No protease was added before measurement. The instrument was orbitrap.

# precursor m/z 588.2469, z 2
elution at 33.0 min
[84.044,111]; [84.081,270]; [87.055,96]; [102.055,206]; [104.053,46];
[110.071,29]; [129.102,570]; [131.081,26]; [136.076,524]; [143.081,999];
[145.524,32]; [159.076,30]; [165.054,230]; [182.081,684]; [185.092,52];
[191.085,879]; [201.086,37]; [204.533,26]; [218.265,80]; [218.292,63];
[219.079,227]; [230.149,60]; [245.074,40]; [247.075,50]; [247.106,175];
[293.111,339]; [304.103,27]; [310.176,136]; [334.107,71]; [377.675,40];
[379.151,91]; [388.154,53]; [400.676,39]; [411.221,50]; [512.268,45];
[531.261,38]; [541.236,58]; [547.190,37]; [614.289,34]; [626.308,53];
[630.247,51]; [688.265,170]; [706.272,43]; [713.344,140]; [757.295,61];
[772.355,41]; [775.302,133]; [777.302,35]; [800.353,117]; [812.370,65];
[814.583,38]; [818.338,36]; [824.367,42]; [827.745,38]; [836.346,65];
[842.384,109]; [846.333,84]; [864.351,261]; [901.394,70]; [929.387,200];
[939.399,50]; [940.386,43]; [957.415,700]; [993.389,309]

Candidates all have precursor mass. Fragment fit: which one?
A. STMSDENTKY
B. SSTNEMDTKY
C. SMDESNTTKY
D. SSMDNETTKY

Best fit: C
Compare the matched b and y ions: 3 for A, 3 for B, 10 for C and 4 for D.

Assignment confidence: 99%
Identified fragments: y1 = 182.081, y2 = 310.176, y3 = 411.221, y4 = 512.268, y5 = 626.308, y6 = 713.344, y7 = 842.384, y8 = 957.415, b2 = 219.079, b3 = 334.107, y7-H2O = 824.367, y8-H2O = 939.399, y8-NH3 = 940.386, a2 = 191.085, E-H2O immonium = 84.044, K-NH3 immonium = 84.081, N immonium = 87.055, E immonium = 102.055, M immonium = 104.053, Y immonium = 136.076